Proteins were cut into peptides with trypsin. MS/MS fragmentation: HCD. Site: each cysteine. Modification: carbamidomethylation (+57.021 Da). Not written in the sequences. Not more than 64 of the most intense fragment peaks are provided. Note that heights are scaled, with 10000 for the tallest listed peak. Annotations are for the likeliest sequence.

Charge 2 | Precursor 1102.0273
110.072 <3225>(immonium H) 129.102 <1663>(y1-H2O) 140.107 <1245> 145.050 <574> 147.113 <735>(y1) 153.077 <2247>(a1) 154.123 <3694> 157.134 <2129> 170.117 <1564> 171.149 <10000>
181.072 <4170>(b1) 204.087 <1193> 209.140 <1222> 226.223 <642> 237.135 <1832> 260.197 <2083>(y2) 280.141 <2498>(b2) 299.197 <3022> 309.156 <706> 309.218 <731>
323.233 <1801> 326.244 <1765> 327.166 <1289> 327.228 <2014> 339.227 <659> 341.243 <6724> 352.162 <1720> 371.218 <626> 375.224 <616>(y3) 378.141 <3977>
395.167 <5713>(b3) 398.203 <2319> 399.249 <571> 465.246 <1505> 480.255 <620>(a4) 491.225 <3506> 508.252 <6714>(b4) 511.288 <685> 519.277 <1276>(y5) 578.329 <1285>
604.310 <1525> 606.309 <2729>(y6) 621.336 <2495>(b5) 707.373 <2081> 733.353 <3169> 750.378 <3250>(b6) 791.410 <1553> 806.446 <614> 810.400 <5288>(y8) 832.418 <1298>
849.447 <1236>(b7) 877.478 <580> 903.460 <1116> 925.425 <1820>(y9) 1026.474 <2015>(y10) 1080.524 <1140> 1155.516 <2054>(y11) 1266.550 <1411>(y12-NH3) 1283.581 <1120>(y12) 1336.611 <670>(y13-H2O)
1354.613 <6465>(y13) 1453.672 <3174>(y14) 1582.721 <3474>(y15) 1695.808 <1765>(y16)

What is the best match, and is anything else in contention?
1) (carb)-HVDLLEVAQETDGFSGSDLK (high, 90%)

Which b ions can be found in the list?
b1, b2, b3, b4, b5, b6 and b7.

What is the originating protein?
Outer mitochondrial transmembrane helix translocase (Atad1, Q9D5T0), residues 281 to 300.